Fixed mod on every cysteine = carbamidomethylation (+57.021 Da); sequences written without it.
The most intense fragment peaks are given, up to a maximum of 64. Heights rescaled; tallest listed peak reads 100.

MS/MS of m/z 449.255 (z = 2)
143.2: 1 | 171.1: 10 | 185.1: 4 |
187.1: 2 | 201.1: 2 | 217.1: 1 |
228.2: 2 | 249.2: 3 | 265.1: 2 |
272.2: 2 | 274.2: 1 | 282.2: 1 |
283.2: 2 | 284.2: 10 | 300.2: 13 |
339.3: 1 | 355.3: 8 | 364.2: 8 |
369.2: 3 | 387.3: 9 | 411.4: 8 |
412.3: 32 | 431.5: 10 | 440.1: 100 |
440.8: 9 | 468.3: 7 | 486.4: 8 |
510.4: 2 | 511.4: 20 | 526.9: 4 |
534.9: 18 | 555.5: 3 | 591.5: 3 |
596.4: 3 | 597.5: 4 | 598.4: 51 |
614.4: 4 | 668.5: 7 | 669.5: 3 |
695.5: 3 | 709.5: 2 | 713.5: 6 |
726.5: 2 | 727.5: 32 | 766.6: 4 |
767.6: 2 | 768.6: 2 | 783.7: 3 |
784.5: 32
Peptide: LGESVQVR[Label:13C(6)15N(4)]
Assignment confidence: 0.99
Not ruled out: -
Modifications: a heavy SILAC label on R8
Explained intensity: 81%
Backbone bonds with an ion: 7 of 7
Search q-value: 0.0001
Protein: Conserved virulence factor B (cvfB, Q99U93)
Location: 197-204
Observed mass: 896.495 Da
Order taken from the database: none
Fragment assignments: 185.1: y1; 284.2: y2; 412.3: y3; 511.4: y4; 598.4: y5; 727.5: y6; 364.2: y6^2; 784.5: y7; 171.1: b2; 300.2: b3; 387.3: b4; 486.4: b5; 614.4: b6; 713.5: b7; 709.5: y6-H2O; 355.3: y6-H2O^2; 766.6: y7-H2O; 369.2: b4-H2O; 468.3: b5-H2O; 596.4: b6-H2O; 597.5: b6-NH3; 695.5: b7-H2O; 143.2: a2; 272.2: a3; 440.1: parent-H2O^2; 767.6: y7-H2O isotope

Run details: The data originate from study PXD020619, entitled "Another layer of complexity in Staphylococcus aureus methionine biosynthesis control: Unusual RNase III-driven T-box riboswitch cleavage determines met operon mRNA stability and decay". The material is from Staphylococcus aureus subsp. aureus str. Newman. The protease used was trypsin. Fragment tolerance: 0.5 m/z.